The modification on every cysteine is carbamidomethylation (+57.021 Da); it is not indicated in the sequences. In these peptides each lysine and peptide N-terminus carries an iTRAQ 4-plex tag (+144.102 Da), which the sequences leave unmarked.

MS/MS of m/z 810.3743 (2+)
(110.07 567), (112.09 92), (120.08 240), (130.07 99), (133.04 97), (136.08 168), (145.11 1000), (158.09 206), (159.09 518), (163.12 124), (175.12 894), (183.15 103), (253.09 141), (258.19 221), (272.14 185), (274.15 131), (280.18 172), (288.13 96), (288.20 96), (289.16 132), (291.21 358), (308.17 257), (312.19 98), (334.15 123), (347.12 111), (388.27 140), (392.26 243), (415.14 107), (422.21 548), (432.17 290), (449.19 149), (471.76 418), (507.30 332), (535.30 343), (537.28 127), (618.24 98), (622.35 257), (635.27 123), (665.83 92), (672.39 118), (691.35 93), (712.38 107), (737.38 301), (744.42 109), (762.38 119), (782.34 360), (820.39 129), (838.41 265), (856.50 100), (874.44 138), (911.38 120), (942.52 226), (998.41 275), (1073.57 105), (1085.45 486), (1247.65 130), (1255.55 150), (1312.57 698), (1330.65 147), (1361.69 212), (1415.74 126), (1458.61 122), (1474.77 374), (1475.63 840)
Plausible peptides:
* YGGLSSEFWCNR | 0.99
PTMs: only the fixed ones; Chemical formula: C69[13C]3H102N19[15N]O21S; Monoisotopic mass: 1618.7320 Da; Backbone bonds with an ion: 11 of 11; Measured neutral mass: 1618.734 Da; Peptide ends: one end was not made by the enzyme
What each peak is: 112.09 imm. R-NH3, 120.08 imm. F, 133.04 imm. C(cam), 136.08 imm. Y, 145.11 tag ion, 158.09 y(1)-NH3, 159.09 imm. W, 175.12 y(1), 272.14 y(2)-NH3, 280.18 a(1), 289.16 y(2), 308.17 b(1), 334.15 int FW, 347.12 int WC, 422.21 b(3), 432.17 y(3)-NH3, 449.19 y(3), 507.30 a(4), 535.30 b(4), 618.24 y(4)-NH3, 635.27 y(4), 691.35 b(6)-H2O, 782.34 y(5), 820.39 b(7)-H2O, 838.41 b(7), 911.38 y(6), 998.41 y(7), 1085.45 y(8), 1255.55 y(10), 1312.57 y(11)

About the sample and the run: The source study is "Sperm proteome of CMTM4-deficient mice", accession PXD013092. Species of origin: Mus musculus. Conditions of this sample: material: sperm; itraq mix: Cmtm4 knockout and wild type. The protease here was trypsin. Spectra from Q Exactive.